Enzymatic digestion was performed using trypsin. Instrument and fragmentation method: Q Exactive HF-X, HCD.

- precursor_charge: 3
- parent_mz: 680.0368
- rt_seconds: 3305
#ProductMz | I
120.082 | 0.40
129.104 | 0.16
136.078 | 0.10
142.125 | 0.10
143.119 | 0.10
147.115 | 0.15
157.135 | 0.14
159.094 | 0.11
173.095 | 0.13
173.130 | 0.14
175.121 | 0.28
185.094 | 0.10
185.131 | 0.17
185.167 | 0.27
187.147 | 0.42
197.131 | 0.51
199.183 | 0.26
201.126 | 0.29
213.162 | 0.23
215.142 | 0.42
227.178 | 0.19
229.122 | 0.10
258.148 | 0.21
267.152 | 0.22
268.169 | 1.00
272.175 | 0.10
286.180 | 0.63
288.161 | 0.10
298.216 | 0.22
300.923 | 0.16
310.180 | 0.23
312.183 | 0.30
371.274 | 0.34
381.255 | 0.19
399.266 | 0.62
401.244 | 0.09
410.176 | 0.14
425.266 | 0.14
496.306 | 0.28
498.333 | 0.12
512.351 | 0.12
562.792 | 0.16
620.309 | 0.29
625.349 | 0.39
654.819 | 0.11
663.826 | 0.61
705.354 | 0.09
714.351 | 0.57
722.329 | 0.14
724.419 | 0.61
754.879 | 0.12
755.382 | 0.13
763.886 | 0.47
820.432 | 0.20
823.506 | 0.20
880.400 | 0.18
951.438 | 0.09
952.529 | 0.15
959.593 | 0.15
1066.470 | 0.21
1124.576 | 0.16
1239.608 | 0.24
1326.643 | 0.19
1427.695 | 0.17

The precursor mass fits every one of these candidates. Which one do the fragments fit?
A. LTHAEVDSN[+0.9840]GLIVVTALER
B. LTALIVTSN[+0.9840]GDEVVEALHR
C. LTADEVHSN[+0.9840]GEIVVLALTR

It is B, LTALIVTSN[+0.9840]GDEVVEALHR.

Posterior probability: 0.99
Ion assignments: 157.135 -> int. AL-CO; 173.095 -> int. TA; 173.130 -> int. VT-CO; 175.121 -> y1; 185.131 -> int. AL; 185.167 -> int. IV-CO; 187.147 -> a2; 197.131 -> b2-H2O; 199.183 -> int. LI-CO; 201.126 -> int. VT; 213.162 -> int. IV; 215.142 -> b2; 227.178 -> int. LI; 229.122 -> int. EV; 268.169 -> b3-H2O; 286.180 -> b3; 288.161 -> int. VTS; 298.216 -> int. ALI; 312.183 -> y2; 381.255 -> b4-H2O; 399.266 -> b4; 401.244 -> int. IVTS; 425.266 -> y3; 496.306 -> y4; 512.351 -> b5; 562.792 -> y10^2; 620.309 -> y11^2; 625.349 -> y5; 654.819 -> y12-H2O^2; 663.826 -> y12^2; 714.351 -> y13^2; 724.419 -> y6; 754.879 -> y14-H2O^2; 755.382 -> y14-H2O^2 iso1; 763.886 -> y14^2; 820.432 -> y15^2; 952.529 -> y8; 1124.576 -> y10; 1239.608 -> y11; 1326.643 -> y12; 1427.695 -> y13